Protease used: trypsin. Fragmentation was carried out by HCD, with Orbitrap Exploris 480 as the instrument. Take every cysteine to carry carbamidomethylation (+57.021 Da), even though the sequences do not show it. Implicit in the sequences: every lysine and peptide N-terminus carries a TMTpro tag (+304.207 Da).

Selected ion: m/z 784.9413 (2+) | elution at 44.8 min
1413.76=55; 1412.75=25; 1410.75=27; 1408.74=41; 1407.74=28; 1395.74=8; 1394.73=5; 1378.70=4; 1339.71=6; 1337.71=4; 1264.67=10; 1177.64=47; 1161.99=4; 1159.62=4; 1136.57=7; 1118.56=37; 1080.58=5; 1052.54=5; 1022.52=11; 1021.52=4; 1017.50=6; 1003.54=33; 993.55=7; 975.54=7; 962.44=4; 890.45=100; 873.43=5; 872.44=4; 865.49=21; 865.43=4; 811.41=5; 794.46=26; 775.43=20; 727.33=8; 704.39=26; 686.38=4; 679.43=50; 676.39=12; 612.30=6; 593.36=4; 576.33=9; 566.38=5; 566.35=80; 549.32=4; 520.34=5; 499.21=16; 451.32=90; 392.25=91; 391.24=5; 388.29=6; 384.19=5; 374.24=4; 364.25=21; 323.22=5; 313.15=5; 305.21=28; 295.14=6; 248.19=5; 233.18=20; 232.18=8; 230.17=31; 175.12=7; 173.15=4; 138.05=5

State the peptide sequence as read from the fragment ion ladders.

The precursor has m/z 784.9413 and charge 2+, which gives a neutral mass of 1567.868 Da.

y ions: C-terminus first, starting mass water plus a proton (19.018):
y1 451.32: +432.30 = K(+304.21)
y2 566.35: +115.03 = a mass that would fit D
y3 679.43: +113.08 = L/I
y4 794.46: +115.03 = D
y5 865.49: +71.03 = A
y6 993.55: +128.06 = Q
y7 1080.58: +87.03 = S
y8 1177.64: +97.06 = P
How far from the last y ion to MH+? 391.24 = S with the terminal +304.21

Take a proton (1.007) as the start and read the b series from the N-terminus:
b1 392.25: +391.24 = S with the terminal +304.21
b3 576.33: +184.08 = maybe P + S; order not shown
b4 704.39: +128.06 = Q
b5 775.43: +71.04 = A
b6 890.45: +115.02 = D
b7 1003.54: +113.09 = L/I
b8 1118.56: +115.02 = a mass that would fit D
The whole peptide (MH+ - H2O) lies 432.30 above the last b ion, matching K(+304.21)

These singly charged ions give only part of the sequence: SPSQADL{115.02}K. Leu and Ile weigh the same, so both are written L.

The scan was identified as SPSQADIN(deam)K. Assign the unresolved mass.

N(deam) accounts for the 115.02 gap (calc. 115.027).
Whole peptide: calculated 1567.870 Da, measured 1567.868.

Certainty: confident, 99%
Matched peaks: 295.14: internal PSQ-H2O; 305.21: intact tag; 313.15: internal PSQ; 364.25: a1; 384.19: internal PSQA; 392.25: b1; 451.32: y1; 499.21: internal PSQAD; 549.32: y2-NH3; 566.35: y2; 576.33: b3; 612.30: internal PSQADI; 676.39: a4; 679.43: y3; 686.38: b4-H2O; 704.39: b4; 775.43: b5; 794.46: y4; 865.49: y5; 872.44: b6-H2O; 873.43: b6-NH3; 890.45: b6; 975.54: y6-H2O; 993.55: y6; 1003.54: b7; 1080.58: y7; 1118.56: b8; 1159.62: y8-H2O; 1177.64: y8